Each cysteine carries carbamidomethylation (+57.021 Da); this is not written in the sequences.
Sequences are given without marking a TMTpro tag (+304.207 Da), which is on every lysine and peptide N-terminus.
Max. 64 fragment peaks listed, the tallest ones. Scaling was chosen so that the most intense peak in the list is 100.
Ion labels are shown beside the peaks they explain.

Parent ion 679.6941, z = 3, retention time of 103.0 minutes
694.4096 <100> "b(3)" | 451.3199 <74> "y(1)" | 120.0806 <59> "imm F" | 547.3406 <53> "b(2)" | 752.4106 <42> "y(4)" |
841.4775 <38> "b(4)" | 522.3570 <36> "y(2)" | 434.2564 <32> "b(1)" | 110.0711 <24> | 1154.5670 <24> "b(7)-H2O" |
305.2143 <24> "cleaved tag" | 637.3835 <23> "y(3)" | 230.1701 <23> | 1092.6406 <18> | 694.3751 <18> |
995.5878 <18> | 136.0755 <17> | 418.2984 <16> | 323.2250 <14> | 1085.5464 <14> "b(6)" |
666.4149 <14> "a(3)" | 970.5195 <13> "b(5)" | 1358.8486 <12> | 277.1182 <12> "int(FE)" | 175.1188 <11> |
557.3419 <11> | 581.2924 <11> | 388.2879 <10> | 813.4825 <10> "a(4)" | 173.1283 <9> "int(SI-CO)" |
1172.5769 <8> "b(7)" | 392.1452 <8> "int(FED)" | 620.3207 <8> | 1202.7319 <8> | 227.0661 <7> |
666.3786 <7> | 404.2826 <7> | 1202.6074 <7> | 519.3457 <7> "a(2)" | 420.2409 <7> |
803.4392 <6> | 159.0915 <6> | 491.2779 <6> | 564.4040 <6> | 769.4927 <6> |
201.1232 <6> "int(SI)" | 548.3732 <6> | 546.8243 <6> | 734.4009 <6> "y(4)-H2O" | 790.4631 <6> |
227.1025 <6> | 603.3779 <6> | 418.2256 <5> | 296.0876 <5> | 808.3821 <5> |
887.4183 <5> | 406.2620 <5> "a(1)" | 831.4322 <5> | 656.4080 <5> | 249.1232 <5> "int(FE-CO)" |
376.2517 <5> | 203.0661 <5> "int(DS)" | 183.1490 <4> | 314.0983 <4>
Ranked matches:
1. ELFFEDSIDDAK: almost certain
Mods: only the fixed ones
Chemical formula: C80[13C]14H143N15[15N]4O30
Monoisotopic mass: 2036.0599 Da
Precursor mass error: +0.3 ppm
Backbone bonds with an ion: 11 of 11
Source protein: CCR4-NOT transcription complex subunit 8 (Cnot8, Q9D8X5)
Observed mass: 2036.060 Da

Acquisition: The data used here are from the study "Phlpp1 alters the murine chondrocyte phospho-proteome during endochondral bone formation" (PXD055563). Taxonomy: Mus musculus. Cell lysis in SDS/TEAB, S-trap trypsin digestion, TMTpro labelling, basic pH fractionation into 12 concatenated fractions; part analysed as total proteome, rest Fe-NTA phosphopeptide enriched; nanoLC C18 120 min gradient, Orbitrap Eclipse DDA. Sample details: material: chondrocytes; extract: total protein (unenriched); fraction: 07. Digestion protease: trypsin.